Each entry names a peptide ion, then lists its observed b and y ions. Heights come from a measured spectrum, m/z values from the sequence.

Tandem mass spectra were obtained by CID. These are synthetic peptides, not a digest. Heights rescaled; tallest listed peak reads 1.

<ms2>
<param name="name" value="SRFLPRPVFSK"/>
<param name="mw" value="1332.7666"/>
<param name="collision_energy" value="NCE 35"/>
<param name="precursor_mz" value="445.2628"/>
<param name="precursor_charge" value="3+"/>
<masses>147.113 234.145 244.140 289.171 379.227 381.213 391.209 415.748 427.753 472.290 477.288 504.293 545.824 550.822 577.334 594.338</masses>
<heights>0.060 0.050 0.020 0.010 0.220 0.040 0.020 0.040 0.010 0.010 0.210 0.080 0.070 0.510 0.130 1.000</heights>
<ann>"y1" "y2" "b2" "y5++" "b6++" "y3" "b3" "y7++" "b7++" "y8++" "b8++" "b4" "y9++" "b9++" "y5" "b10++"</ann>
</ms2>

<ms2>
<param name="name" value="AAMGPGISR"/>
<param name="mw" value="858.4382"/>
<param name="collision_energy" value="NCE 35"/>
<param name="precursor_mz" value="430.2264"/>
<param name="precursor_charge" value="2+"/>
<masses>143.081 262.151 265.158 274.122 293.669 331.143 359.189 375.235 394.708 485.218 529.309 586.331 598.302 685.334 717.371</masses>
<heights>0.040 0.160 0.060 0.070 0.010 0.210 1.000 0.020 0.060 0.010 0.430 0.500 0.100 0.010 0.250</heights>
<ann>"b2" "y2" "y5++" "b3" "y6++" "b4" "y7++" "y3" "y8++" "b6" "y5" "y6" "b7" "b8" "y7"</ann>
</ms2>

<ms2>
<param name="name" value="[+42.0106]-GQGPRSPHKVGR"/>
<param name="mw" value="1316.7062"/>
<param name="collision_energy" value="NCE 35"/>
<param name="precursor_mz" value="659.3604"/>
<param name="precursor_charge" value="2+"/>
<masses>228.098 232.140 285.119 313.156 331.209 347.211 382.172 390.727 430.212 459.304 468.778 494.260 517.304 538.273 543.794 545.815 572.305 596.363 609.844 625.305 693.415 722.358 780.448 859.417 987.512 1086.580 1143.602</masses>
<heights>0.080 0.160 0.070 0.030 0.140 0.040 0.070 0.020 0.120 0.260 0.070 0.340 0.090 0.330 1.000 0.300 0.190 0.420 0.090 0.440 0.560 0.060 0.570 0.380 0.110 0.080 0.230</heights>
<ann>"b2" "y2" "b3" "b6++" "y3" "y6++" "b4" "y7++" "b8++" "y4" "y8++" "b9++" "y9++" "b5" "b10++" "y10++" "b11++" "y5" "y11++" "b6" "y6" "b7" "y7" "b8" "b9" "b10" "b11"</ann>
</ms2>